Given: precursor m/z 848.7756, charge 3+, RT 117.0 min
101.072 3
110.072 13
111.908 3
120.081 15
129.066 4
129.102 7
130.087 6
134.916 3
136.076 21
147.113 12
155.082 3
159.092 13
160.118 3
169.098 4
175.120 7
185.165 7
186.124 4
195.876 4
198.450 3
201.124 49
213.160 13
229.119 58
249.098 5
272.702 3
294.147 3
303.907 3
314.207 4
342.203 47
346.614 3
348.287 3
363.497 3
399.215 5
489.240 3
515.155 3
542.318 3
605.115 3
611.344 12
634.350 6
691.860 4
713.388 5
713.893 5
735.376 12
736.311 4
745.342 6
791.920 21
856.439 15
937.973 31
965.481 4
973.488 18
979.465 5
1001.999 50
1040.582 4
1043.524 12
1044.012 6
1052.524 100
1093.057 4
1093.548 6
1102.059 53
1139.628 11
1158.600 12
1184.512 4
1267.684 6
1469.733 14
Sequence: DLLVTGAYEISDQSGGAGGLRSHLK, probability 99%
Theoretical neutral mass: 2543.2980 Da; Bonds covered: 13 of 24; Protein: Transmembrane emp24 domain-containing protein 10 (TMED10, P49755); Location: 51-75; Order not fixed by the main ion series: D1-L2, S14-L24
Annotated peaks:
ion	m/z
y1	147.113
y12	1139.628
y13	1267.684
y13^2+	634.350
y14^2+	691.860
y15	1469.733
y15^2+	735.376
y16^2+	791.920
y17^2+	856.439
y18^2+	937.973
y19^2+	973.488
y20^2+	1001.999
y21^2+	1052.524
y22^2+	1102.059
y23^2+	1158.600
b2	229.119
b3	342.203
b5	542.318
y1-18	129.102
y1-17	130.087
y21-18^2+	1043.524
y21-17^2+	1044.012
y22-18^2+	1093.057
y22-17^2+	1093.548
a2	201.124
a3	314.207
internal GA	129.066
internal LV-28	185.165
internal LV	213.160
imm Q	101.072
imm H	110.072
imm Y	136.076

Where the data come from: This sample is of Homo sapiens origin. Conditions of this sample: material: stimulated saliva; extract: LysC and trypsin digest; method: nano-LC C18 reversed phase, Q Exactive HF, top12 DDA HCD. The digest was prepared with trypsin. MS/MS fragmentation: HCD.